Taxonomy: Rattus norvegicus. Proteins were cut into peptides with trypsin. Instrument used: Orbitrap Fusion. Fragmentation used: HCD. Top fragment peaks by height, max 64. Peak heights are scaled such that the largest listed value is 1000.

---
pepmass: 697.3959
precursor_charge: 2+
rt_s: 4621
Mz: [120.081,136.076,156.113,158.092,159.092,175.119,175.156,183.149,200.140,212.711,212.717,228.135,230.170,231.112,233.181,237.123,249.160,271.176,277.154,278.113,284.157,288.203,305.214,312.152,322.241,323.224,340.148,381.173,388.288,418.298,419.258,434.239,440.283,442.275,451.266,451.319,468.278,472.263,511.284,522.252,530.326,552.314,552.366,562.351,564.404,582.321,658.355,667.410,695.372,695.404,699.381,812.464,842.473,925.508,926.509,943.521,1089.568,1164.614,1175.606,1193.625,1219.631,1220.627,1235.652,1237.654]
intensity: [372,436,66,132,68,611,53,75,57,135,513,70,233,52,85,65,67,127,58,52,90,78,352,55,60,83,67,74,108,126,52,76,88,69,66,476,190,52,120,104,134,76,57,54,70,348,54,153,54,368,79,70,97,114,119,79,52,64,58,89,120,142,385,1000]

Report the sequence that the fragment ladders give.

A precursor at m/z 697.3959 with charge 2+ means a neutral mass of 1392.777 Da.

y-ion series, C-terminus onward, starting at 19.018 (water plus a proton):
y1 175.119: +156.101 = R
y2 288.203: +113.084 = L/I
y3 451.266: +163.063 = Y
y4 552.314: +101.048 = T
y5 699.381: +147.067 = F
y6 812.464: +113.083 = L/I
y7 926.509: +114.045 = N
From the last y ion to the whole peptide (MH+): 467.28 = Y with the terminal +304.21

The b series is read from the N-terminus and starts from a proton (1.007):
b1 468.278: +467.271 = Y with the terminal +304.21
b2 582.321: +114.043 = N
b3 695.404: +113.083 = L/I
b4 842.473: +147.069 = F
b5 943.521: +101.048 = T
Last b ion to MH+ minus water: 432.25 = an open gap

This spectrum was matched to [+304.2071]-YNIFTYLR, which has a computed mass of 1392.773 Da. The mass differences alone cannot distinguish L from I.

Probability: 99%
Fragment matches:
y1: 175.119
y2: 288.203
y3: 451.266
y4: 552.314
y5: 699.381
y6: 812.464
y7: 926.509
b1: 468.278
b2: 582.321
b3: 695.404
b4: 842.473
b5: 943.521
y1-NH3: 158.092
y2-NH3: 271.176
y3-NH3: 434.239
b5-H2O: 925.508
a1: 440.283
a3: 667.410
imm. F: 120.081
imm. Y: 136.076
whole tag: 305.214